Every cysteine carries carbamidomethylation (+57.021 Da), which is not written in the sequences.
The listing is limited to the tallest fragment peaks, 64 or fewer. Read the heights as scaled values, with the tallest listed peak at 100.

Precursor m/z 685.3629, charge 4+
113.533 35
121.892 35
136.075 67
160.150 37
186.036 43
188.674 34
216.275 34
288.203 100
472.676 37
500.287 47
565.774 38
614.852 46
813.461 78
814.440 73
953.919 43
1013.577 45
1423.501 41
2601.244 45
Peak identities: y2 at 288.20, y4 at 500.29, y7 at 813.46, y9 at 1013.58, immonium Y at 136.08
Possible peptides: {"ALQSDYITYIDDLLTSINAKPDLR": "60%"}
Neutral mass: 2737.422 Da

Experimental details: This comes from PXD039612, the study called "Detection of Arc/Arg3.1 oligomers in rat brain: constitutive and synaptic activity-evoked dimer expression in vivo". Source species: Rattus norvegicus. Proteolysis: trypsin. Instrument: Orbitrap Exploris 480; fragmentation: HCD.